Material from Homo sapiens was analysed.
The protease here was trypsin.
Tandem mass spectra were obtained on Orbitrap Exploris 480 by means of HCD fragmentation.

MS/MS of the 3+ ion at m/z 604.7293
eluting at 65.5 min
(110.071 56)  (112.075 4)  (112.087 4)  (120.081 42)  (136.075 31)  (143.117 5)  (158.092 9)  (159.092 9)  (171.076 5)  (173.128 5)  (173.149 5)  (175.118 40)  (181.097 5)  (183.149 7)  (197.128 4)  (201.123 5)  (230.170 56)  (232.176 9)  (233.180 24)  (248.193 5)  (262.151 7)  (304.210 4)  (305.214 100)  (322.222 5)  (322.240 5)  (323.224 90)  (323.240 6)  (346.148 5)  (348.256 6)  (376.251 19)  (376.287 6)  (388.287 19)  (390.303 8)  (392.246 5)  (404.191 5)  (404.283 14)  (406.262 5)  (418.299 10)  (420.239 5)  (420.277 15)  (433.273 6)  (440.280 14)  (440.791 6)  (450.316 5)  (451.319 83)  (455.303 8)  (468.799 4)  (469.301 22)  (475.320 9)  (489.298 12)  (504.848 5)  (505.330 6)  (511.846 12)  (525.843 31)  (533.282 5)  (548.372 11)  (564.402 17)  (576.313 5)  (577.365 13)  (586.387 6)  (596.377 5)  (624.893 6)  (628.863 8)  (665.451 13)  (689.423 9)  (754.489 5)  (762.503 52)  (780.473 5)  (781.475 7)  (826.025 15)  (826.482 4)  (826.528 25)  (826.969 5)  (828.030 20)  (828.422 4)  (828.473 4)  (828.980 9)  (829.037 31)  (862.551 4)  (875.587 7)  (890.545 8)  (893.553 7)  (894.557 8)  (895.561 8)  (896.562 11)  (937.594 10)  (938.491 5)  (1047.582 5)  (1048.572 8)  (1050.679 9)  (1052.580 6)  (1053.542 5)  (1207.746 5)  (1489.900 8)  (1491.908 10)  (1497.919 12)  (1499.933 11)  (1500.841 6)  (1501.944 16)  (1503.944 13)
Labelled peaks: 305.214 (tag ion), 451.319 (y1), 762.503 (y4), 525.843 (b4^2), 469.301 (b3^2), 376.251 (b1), 564.402 (y2), 665.451 (y3), 937.594 (b3), 1050.679 (b4), 875.587 (y5), 348.256 (a1), 624.893 (b6^2)
Possible peptides: {"(tmtpro)-AK(tmtpro)ELPTLK(tmtpro)": "very high"}
Chemical formula: C65[13C]21H149N13[15N]6O21; Mass error: -2.3 ppm; Share of listed intensity explained: 28%; Bond coverage: 6 of 7; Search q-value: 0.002; From protein: Phosphatidylinositol 5-phosphate 4-kinase type-2 alpha (PIP4K2A, P48426); Species: Homo sapiens; Measured neutral mass: 1811.166 Da